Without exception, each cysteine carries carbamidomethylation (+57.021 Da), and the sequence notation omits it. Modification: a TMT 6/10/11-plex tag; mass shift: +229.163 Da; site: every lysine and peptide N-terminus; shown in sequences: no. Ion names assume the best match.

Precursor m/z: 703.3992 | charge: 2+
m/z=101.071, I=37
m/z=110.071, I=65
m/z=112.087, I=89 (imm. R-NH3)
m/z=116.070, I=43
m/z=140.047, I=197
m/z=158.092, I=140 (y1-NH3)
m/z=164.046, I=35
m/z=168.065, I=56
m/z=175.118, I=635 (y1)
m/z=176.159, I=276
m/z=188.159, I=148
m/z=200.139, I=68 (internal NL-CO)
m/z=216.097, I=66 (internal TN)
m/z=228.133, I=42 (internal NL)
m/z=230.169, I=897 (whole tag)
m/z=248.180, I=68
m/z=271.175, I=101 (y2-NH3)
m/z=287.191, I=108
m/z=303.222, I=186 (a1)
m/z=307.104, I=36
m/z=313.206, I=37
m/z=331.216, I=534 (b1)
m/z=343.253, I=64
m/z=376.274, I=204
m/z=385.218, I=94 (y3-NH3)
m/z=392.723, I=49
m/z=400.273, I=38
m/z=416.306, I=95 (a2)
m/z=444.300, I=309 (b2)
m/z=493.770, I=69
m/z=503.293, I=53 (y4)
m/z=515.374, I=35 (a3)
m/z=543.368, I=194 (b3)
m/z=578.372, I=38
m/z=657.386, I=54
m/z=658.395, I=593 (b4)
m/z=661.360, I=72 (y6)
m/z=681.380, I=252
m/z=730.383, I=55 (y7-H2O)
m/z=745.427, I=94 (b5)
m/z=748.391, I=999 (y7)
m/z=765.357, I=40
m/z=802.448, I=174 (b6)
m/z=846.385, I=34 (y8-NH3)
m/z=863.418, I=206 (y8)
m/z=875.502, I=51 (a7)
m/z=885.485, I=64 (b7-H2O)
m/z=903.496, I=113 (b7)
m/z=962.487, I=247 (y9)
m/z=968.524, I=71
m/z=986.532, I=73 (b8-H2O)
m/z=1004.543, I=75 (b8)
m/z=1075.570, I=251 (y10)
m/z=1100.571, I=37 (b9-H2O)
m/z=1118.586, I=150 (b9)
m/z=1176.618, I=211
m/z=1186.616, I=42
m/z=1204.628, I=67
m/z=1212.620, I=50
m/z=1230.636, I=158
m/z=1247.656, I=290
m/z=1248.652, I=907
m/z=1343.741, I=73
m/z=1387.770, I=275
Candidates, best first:
1. TIVDSGTTNLR 0.99
Molecular formula: C56[13C]4H105N16[15N]O21; Monoisotopic mass: 1404.7775 Da; Mass error: +4.5 ppm; Source protein: Peptidase A1 domain-containing protein (NEMVEDRAFT_v1g110829, A7SA91); Position in protein: 222-232; Residues the ladder does not order: none

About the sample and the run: The sample under study is from Nematostella vectensis. Sample details: material: decellularized mesoglea (extracellular matrix). The peptides result from digestion with trypsin. Instrument: Q Exactive.